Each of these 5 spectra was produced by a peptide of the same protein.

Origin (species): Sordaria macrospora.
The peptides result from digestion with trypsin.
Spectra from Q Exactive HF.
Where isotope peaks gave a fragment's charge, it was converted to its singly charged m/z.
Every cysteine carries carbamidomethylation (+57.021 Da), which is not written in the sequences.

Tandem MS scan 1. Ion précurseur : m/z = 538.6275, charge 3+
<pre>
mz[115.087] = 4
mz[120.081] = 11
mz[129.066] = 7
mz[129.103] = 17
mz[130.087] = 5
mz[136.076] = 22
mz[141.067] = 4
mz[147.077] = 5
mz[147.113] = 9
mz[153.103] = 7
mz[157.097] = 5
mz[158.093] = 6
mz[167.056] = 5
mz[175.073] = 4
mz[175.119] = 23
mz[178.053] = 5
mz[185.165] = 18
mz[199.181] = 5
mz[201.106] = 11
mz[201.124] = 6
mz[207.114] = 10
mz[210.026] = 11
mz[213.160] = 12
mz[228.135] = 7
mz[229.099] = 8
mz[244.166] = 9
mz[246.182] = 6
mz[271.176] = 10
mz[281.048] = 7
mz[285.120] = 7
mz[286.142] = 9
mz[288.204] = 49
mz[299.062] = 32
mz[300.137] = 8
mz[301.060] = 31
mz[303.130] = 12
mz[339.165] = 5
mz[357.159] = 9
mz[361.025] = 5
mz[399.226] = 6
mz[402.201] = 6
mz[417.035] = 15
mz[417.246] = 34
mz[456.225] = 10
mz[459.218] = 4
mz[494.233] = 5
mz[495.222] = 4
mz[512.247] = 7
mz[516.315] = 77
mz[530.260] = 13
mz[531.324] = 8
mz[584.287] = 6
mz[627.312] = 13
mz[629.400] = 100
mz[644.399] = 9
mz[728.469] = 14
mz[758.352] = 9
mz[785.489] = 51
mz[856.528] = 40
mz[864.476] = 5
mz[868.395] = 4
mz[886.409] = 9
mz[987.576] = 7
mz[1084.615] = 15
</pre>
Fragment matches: 175.119 (y1 +R) | 288.204 (y2 +L) | 417.246 (y3 +E) | 516.315 (y4 +V) | 629.400 (y5 +L) | 728.469 (y6 +V) | 785.489 (y7 +G) | 856.528 (y8 +A) | 987.576 (y9 +M) | 1084.615 (y10 +P) | 175.073 (b2 +SS) | 303.130 (b3 +Q) | 402.201 (b4 +V) | 459.218 (b5 +G) | 530.260 (b6 +A) | 627.312 (b7 +P) | 758.352 (b8 +M) | 886.409 (b10 +AG) | 158.093 (y1-NH3) | 271.176 (y2-NH3) | 285.120 (b3-H2O) | 512.247 (b6-H2O) | 868.395 (b10-H2O) | 147.077 (a2) | 129.066 (internal-GA) | 129.103 (internal-VG-CO) | 157.097 (internal-VG) | 185.165 (internal-VL-CO) | 213.160 (internal-VL) | 228.135 (internal-QV) | 300.137 (internal-APM) | 357.159 (internal-GAPM) | 456.225 (internal-PMAGV)
Putative IDs:
  SSQVGAPMAGVLVELR - 0.99

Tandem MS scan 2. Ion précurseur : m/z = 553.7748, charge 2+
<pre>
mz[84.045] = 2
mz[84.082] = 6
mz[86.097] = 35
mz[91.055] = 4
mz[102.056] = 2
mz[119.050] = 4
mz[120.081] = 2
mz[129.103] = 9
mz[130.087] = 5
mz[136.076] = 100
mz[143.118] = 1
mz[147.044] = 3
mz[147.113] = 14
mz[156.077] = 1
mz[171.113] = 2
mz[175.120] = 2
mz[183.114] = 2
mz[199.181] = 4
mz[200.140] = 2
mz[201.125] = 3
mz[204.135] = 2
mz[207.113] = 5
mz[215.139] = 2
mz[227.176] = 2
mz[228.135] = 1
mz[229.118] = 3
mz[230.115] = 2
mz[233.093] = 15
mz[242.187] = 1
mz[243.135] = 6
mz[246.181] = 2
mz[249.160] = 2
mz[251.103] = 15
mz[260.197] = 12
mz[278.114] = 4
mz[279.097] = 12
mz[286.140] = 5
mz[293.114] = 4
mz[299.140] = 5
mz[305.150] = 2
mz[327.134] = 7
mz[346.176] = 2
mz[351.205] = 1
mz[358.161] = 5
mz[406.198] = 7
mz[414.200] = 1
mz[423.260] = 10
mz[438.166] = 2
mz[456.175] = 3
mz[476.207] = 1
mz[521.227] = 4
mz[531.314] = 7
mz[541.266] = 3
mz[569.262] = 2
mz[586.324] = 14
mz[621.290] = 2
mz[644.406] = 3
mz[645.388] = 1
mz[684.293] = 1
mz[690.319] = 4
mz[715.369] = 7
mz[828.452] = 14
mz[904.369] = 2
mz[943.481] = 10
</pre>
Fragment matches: 147.113 (y1 +K) | 260.197 (y2 +L) | 423.260 (y3 +Y) | 586.324 (y4 +Y) | 715.369 (y5 +E) | 828.452 (y6 +L) | 943.481 (y7 +N(deam)) | 279.097 (b2 +YN(deam)) | 521.227 (b4 +LE) | 684.293 (b5 +Y) | 129.103 (y1-H2O) | 130.087 (y1-NH3) | 242.187 (y2-H2O) | 251.103 (a2) | 201.125 (internal-N(deam)L-CO) | 215.139 (internal-LE-CO) | 229.118 (internal-N(deam)L) | 243.135 (internal-LE) | 293.114 (internal-EY) | 299.140 (internal-YY-CO) | 327.134 (internal-YY) | 358.161 (internal-N(deam)LE) | 406.198 (internal-LEY) | 438.166 (internal-EYY-H2O) | 456.175 (internal-EYY) | 569.262 (internal-LEYY) | 84.045 (E-H2O immonium) | 84.082 (K-NH3 immonium) | 86.097 (L/I immonium) | 102.056 (E immonium) | 136.076 (Y immonium)
Putative IDs:
  YN(deam)LEYYLK - 0.99

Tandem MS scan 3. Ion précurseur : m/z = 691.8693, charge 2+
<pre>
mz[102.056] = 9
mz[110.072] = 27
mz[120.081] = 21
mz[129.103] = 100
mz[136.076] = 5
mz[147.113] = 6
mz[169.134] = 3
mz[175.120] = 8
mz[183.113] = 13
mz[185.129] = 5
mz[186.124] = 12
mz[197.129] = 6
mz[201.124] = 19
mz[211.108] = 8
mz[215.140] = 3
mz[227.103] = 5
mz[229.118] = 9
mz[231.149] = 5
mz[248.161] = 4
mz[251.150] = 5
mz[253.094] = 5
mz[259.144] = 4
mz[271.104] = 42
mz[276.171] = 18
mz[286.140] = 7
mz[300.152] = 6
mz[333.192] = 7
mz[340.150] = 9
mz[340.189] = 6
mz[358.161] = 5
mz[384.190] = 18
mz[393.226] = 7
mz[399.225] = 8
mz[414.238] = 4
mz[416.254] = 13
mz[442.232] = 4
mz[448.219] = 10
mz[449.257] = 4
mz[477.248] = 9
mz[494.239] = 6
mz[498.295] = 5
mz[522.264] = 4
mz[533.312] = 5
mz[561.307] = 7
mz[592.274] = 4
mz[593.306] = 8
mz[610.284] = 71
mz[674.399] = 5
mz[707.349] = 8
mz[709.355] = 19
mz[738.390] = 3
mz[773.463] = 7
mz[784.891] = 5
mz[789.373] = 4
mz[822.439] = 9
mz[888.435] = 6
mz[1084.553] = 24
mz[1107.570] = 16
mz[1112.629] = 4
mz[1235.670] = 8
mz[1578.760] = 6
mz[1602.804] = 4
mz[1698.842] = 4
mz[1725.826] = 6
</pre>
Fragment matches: 271.104 (y2 +HD) | 384.190 (y3 +L) | 610.284 (y5 +PE) | 709.355 (y6 +V) | 822.439 (y7 +I) | 1107.570 (y10 +GDI) | 1235.670 (y11 +K) | 276.171 (b2 +FK) | 333.192 (b3 +G) | 448.219 (b4 +D) | 561.307 (b5 +I) | 674.399 (b6 +I) | 773.463 (b7 +V) | 1112.629 (b10 +PEL) | 253.094 (y2-H2O) | 592.274 (y5-H2O) | 259.144 (b2-NH3) | 533.312 (a5) | 169.134 (internal-VP-CO) | 186.124 (internal-KG) | 197.129 (internal-VP) | 201.124 (internal-DI-CO) | 227.103 (internal-PE) | 229.118 (internal-DI) | 251.150 (internal-LH) | 286.140 (internal-GDI) | 340.189 (internal-PEL) | 399.225 (internal-GDII) | 414.238 (internal-KGDI) | 477.248 (internal-PELH) | 102.056 (E immonium) | 110.072 (H immonium) | 120.081 (F immonium)
Putative IDs:
  FKGDIIVPELHD - 0.99

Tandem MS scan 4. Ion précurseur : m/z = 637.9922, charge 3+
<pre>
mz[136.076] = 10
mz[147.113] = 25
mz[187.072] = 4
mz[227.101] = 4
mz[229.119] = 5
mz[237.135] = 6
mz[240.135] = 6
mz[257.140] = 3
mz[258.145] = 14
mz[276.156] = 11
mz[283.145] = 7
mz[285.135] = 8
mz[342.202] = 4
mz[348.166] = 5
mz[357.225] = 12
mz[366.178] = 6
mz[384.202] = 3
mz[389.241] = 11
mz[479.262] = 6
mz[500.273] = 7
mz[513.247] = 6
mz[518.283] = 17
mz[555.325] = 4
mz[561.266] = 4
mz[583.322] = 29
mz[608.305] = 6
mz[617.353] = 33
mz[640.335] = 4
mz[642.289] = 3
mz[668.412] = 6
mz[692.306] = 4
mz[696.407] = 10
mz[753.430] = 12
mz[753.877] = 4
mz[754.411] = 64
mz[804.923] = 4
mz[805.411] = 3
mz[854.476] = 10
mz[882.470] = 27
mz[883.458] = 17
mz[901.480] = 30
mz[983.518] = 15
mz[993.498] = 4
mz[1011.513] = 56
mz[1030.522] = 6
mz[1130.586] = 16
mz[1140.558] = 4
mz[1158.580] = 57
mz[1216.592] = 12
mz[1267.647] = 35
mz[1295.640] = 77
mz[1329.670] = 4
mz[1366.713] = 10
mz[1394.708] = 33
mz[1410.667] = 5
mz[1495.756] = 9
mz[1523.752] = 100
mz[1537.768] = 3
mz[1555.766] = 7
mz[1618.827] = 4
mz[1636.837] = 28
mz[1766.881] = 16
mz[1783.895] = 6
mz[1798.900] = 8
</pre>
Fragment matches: 147.113 (y1 +K) | 276.156 (y2 +E) | 389.241 (y3 +L) | 518.283 (y4 +E) | 617.353 (y5 +V) | 754.411 (y6 +H) | 901.480 (y7 +F) | 1030.522 (y8 +E) | 1216.592 (y10 +GE) | 1329.670 (y11 +I) | 1555.766 (y13 +PE) | 1798.900 (y15 +SR) | 357.225 (b3 +LSR) | 583.322 (b5 +PE) | 696.407 (b6 +I) | 753.430 (b7 +G) | 882.470 (b8 +E) | 1011.513 (b9 +E) | 1158.580 (b10 +F) | 1295.640 (b11 +H) | 1394.708 (b12 +V) | 1523.752 (b13 +E) | 1636.837 (b14 +L) | 258.145 (y2-H2O) | 500.273 (y4-H2O) | 1537.768 (y13-H2O) | 993.498 (b9-H2O) | 1618.827 (b14-H2O) | 555.325 (a5) | 668.412 (a6) | 854.476 (a8) | 983.518 (a9) | 1130.586 (a10) | 1267.647 (a11) | 1366.713 (a12) | 1495.756 (a13) | 187.072 (internal-GE) | 227.101 (internal-PE) | 229.119 (internal-VE) | 237.135 (internal-HV) | 257.140 (internal-FH-CO) | 285.135 (internal-FH) | 342.202 (internal-VEL) | 348.166 (internal-HVE-H2O) | 366.178 (internal-HVE) | 384.202 (internal-FHV) | 479.262 (internal-HVEL) | 513.247 (internal-EFHV)
Putative IDs:
  LSRPEIGEEFHVELEK - 0.99

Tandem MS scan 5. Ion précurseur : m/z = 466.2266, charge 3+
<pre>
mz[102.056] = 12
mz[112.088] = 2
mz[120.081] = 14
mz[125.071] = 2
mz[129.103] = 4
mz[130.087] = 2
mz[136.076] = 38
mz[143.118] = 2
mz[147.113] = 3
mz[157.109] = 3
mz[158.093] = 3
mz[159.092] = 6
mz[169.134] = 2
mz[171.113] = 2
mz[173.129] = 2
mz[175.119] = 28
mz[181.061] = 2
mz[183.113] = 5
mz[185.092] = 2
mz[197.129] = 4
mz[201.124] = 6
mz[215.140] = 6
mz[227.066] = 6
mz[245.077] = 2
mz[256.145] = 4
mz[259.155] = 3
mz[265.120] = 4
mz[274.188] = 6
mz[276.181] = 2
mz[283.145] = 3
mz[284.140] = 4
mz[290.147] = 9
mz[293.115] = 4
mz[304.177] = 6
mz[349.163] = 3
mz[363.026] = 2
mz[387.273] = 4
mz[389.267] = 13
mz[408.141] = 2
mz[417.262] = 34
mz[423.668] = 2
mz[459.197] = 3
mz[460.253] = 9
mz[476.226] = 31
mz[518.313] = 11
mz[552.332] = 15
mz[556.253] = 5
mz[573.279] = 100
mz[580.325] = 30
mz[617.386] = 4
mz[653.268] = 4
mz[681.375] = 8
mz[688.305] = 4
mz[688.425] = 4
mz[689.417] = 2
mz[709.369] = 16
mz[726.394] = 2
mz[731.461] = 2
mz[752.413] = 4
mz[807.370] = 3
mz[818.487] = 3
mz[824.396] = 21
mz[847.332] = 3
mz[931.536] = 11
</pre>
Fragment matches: 175.119 (y1 +R) | 290.147 (y2 +D) | 476.226 (y3 +W) | 573.279 (y4 +P) | 688.305 (y5 +D) | 304.177 (b2 +RF) | 417.262 (b3 +L) | 580.325 (b4 +Y) | 709.369 (b5 +E) | 824.396 (b6 +D) | 157.109 (y1-H2O) | 158.093 (y1-NH3) | 459.197 (y3-NH3) | 556.253 (y4-NH3) | 807.370 (b6-NH3) | 276.181 (a2) | 389.267 (a3) | 552.332 (a4) | 681.375 (a5) | 227.066 (internal-ED-H2O) | 245.077 (internal-ED) | 256.145 (internal-PW-CO) | 265.120 (internal-YE-CO) | 284.140 (internal-PW) | 293.115 (internal-YE) | 408.141 (internal-YED) | 102.056 (E immonium) | 112.088 (R-NH3 immonium) | 120.081 (F immonium) | 136.076 (Y immonium) | 159.092 (W immonium)
Putative IDs:
  RFLYEDPWDR - 0.99

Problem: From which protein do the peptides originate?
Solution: Pyruvate carboxylase (SMACR_05967, A0A8S8ZUM7).

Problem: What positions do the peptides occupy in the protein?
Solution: FKGDIIVPELHD (487-498), RFLYEDPWDR (590-599), YNLEYYLK (690-697), LSRPEIGEEFHVELEK (1008-1023), SSQVGAPMAGVLVELR (1079-1094).

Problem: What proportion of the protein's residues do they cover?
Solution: They cover 62 of 1153 residues (5%).